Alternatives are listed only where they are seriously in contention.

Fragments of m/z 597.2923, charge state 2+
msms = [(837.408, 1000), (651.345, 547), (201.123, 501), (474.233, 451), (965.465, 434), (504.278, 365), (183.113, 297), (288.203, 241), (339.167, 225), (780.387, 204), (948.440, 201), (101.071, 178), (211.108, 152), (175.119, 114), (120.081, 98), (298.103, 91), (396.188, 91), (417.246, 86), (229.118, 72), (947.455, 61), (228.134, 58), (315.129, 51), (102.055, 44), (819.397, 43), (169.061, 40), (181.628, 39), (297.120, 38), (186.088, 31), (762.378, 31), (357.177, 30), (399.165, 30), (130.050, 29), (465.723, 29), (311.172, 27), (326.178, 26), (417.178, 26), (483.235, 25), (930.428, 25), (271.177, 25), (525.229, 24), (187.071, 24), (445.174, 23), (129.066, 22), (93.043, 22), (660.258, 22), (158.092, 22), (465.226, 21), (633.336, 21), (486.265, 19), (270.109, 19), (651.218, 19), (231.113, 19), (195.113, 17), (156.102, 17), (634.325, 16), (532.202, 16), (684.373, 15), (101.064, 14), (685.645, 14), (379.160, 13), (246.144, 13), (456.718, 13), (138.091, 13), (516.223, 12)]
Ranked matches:
* EVQGEFSELR (99%)
Modified residues: none | Molecular formula: C51H80N14O19 | Intensity explained: 86% | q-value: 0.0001 | Precursor neutral mass: 1192.570 Da
Marked peaks: y1 175.119 | y2 288.203 | y3 417.246 | y4 504.278 | y5 651.345 | y5^2 326.178 | y6 780.387 | y7 837.408 | y8 965.465 | y8^2 483.235 | b2 229.118 | b3 357.177 | y1-17 158.092 | y2-17 271.177 | y4-18 486.265 | y5-18 633.336 | y5-17 634.325 | y6-18 762.378 | y7-18 819.397 | y8-18 947.455 | y8-17 948.440 | y8-18^2 474.233 | b2-18 211.108 | b3-18 339.167 | b4-18 396.188 | b5-18 525.229 | a1 102.055 | a2 201.123 | internal GE-18 169.061 | internal QG 186.088 | internal GE 187.071 | internal VQ 228.134 | internal QGE-18 297.120 | internal QGE 315.129 | imm Q 101.071 | imm F 120.081

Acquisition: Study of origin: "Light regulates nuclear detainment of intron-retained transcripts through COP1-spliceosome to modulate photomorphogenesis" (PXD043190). The analysed material came from Arabidopsis thaliana. The sample: genotype: DCS1 overexpression (YFP tag); treatment: immunoprecipitation bait DCS1 (YFP tag). Digested with trypsin. Which instrument and fragmentation? Orbitrap Fusion and HCD.